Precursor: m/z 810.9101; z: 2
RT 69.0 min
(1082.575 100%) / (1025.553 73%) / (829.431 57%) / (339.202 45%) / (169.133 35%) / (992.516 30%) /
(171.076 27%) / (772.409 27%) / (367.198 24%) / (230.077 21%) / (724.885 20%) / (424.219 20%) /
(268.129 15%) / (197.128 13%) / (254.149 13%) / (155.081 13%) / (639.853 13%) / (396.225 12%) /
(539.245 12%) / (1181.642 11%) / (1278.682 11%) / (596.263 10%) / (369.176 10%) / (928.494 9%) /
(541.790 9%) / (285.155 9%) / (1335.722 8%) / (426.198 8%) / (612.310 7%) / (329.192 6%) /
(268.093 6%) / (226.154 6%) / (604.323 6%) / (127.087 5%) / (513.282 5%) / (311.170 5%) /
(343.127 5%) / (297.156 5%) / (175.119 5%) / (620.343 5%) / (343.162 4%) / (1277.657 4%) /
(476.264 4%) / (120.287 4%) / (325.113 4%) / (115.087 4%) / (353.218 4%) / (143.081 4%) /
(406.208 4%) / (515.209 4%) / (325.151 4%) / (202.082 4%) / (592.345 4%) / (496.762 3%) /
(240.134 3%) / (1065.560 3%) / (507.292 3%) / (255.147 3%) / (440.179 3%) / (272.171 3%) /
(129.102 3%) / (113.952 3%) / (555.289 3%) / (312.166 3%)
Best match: GDP(ox)GPVGPVGPAGAFGPR [high]
Modified residues: oxidation on P3 | Elemental formula: C72H109N21O22 | Calculated monoisotopic mass: 1619.8056 Da | Precursor mass error: +0.0 ppm | Explained intensity: 75% | Precursor neutral mass: 1619.806 Da
Peak annotations:
127.087: internal GP-CO
143.081: internal P(ox)G-CO
155.081: internal GP
169.133: internal PV-CO
171.076: internal P(ox)G
175.119: y(1)
197.128: internal PV
254.149: internal GPV
255.147: y(2)-NH3
268.093: b(3)-H2O
268.129: internal P(ox)GP
272.171: y(2)
297.156: internal PAGA
311.170: internal GPVG
312.166: y(3)-NH3
325.113: b(4)-H2O
329.192: y(3)
343.127: b(4)
353.218: internal VGPV
367.198: internal P(ox)GPV
424.219: internal P(ox)GPVG
440.179: b(5)
476.264: y(4)
507.292: internal PVGPVG
513.282: y(11)^2
539.245: b(6)
541.790: y(12)^2
596.263: b(7)
604.323: y(6)
639.853: y(14)^2
724.885: y(16)^2
772.409: y(8)
829.431: y(9)
928.494: y(10)
1025.553: y(11)
1065.560: y(12)-NH3
1082.575: y(12)
1181.642: y(13)
1278.682: y(14)
1335.722: y(15)

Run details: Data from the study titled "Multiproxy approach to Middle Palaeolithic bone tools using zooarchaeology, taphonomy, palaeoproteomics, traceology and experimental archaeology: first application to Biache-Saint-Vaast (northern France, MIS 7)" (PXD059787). Protein cleavage by trypsin. The peptide ions were fragmented by HCD.